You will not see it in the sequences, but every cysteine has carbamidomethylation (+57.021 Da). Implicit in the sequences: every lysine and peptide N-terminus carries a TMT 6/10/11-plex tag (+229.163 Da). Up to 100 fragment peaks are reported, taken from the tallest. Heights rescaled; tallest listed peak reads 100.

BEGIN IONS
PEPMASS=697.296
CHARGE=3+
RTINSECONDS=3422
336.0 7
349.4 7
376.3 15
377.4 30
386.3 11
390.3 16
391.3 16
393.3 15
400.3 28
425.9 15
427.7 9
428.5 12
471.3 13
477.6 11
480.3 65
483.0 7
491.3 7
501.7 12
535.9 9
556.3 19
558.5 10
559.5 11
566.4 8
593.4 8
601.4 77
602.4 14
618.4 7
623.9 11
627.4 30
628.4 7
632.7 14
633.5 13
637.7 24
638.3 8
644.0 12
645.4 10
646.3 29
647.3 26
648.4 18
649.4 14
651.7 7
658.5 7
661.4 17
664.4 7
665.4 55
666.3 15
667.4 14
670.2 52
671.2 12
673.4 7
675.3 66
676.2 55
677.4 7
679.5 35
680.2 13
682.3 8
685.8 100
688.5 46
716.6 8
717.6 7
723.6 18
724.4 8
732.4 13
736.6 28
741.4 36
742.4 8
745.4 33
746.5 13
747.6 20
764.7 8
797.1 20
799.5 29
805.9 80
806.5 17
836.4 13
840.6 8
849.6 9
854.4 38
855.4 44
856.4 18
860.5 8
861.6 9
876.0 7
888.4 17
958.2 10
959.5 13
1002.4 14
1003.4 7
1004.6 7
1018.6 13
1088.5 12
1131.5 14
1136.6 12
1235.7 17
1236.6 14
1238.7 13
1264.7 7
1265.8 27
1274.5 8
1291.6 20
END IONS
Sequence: CPNPTCENM(ox)NFSW(diox)R
Probability correct: 90%
Next best: none close
Modifications: oxidation on M9 and dioxidation on W13
Explained intensity: 35%
Bond coverage: 10 of 13
Protein: RNA-binding protein FUS (FUS, P35637)
Protein positions: 428-441
Taxon: Homo sapiens
Order not fixed by the main ion series: P2-N3, P4-T5, W13-R14
Marked peaks: 376.3: y(2)-17; 390.3: b(1); 393.3: y(2); 480.3: y(3); 501.7: y(7)^2; 566.4: y(8)^2; 601.4: b(3); 602.4: b(3) 13C; 627.4: y(4); 628.4: y(4) 13C; 646.3: y(9)^2; 675.3: b(9)^2; 732.4: b(10)^2; 741.4: y(5); 742.4: y(5) 13C; 745.4: y(11)^2; 799.5: b(5); 805.9: b(11)^2; 849.6: b(12)^2; 888.4: y(6); 959.5: b(6); 1002.4: y(7); 1003.4: y(7) 13C; 1088.5: b(7); 1131.5: y(8); 1274.5: y(9)-17; 1291.6: y(9)

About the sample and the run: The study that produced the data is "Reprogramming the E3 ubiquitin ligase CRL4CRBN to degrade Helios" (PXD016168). Taxonomy: Homo sapiens. The sample: run type: fraction series; strain: Jurkat; material: cells; health: T-cell acute lymphoblastic leukemia cell line; time: 4 hours; tmt channels: vehicle (DMSO) x3, ALV1 1 µM, ALV2 1 µM; fraction: 24. Protein cleavage by trypsin. Fragmentation: CID; instrument: Orbitrap Fusion Lumos. Fragment m/z values are accurate only to about 0.5.